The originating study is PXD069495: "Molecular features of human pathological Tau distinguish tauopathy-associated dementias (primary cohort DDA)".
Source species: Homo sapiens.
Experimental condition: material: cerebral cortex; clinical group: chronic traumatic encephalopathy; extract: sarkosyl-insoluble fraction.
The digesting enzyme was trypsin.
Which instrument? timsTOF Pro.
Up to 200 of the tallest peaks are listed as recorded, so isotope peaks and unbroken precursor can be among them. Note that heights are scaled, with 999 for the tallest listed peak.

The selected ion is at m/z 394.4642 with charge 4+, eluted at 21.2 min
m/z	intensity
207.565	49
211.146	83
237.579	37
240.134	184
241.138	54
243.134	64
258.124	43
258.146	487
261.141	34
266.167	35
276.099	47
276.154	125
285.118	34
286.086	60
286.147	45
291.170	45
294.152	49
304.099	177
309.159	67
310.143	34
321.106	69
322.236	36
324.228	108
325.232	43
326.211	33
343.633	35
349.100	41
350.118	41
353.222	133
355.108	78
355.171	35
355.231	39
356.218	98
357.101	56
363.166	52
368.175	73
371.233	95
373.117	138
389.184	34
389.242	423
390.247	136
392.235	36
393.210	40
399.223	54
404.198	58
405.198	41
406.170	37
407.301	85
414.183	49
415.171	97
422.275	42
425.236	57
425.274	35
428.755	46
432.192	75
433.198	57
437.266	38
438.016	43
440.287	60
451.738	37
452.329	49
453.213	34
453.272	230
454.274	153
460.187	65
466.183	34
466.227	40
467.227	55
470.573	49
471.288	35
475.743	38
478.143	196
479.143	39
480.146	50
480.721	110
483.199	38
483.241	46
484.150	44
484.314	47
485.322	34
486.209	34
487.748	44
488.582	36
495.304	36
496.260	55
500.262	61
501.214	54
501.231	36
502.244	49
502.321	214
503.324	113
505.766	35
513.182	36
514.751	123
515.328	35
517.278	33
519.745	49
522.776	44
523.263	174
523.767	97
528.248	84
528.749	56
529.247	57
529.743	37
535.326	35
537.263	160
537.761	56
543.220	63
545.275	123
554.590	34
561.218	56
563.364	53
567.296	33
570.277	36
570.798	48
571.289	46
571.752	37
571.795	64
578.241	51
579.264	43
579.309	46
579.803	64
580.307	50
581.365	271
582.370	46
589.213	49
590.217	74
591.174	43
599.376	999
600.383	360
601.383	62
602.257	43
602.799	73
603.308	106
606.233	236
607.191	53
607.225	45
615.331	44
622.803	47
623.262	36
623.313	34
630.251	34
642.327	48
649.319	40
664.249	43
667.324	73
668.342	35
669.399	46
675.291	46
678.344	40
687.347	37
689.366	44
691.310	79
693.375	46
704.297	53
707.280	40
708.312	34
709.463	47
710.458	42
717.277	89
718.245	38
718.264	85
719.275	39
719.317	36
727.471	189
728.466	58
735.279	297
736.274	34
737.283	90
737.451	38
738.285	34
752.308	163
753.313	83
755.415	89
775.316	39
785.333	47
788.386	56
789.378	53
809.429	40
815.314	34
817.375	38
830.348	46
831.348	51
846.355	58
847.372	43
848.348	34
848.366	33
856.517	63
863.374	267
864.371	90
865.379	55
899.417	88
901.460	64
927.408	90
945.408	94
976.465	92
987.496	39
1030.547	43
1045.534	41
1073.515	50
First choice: LKEC[Propionamide]C[Propionamide]EKPLLEK
Est. probability: 99%
Elemental formula: C68H119N17O21S2 | Monoisotopic mass: 1573.8208 Da | Share of listed intensity explained: 40% | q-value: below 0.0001 | Source protein: Albumin (ALB, P02768) | Protein positions: 299-310 | Protein's organism: Homo sapiens | Neutral mass: 1573.828 Da | Order taken from the database: L1-K2, E11-K12
Marked peaks:
258.146	y2-H2O
276.154	y2
324.228	int(PLL)
325.232	int(PLL) M+1
353.222	b3-H2O
355.231	y6-H2O 2+
356.218	int(LLE)
371.233	b3
389.242	y3
390.247	y3 M+1
414.183	int(KEC[Propionamide]-H2O)
428.755	y7 2+
432.192	int(KEC[Propionamide])
453.272	int(PLLE)
478.143	int(EC[Propionamide]C[Propionamide])
479.143	int(EC[Propionamide]C[Propionamide]) M+1
484.314	y4-H2O
502.321	y4
503.324	y4 M+1
517.278	a4
528.248	b4-NH3
529.247	int(C[Propionamide]EKP)
537.263	b8 2+
537.761	b8 2+ M+1
545.275	b4
581.365	y5-H2O
582.370	y5-H2O M+1
599.376	y5
600.383	y5 M+1
601.383	y5 M+2
602.799	y9 2+
606.233	int(KEC[Propionamide]C[Propionamide])
667.324	y10 2+
709.463	y6-H2O
719.317	b5
727.471	y6
830.348	b6-H2O
831.348	b6-NH3
848.348	b6
856.517	y7
976.465	b7
1030.547	y8
1073.515	b8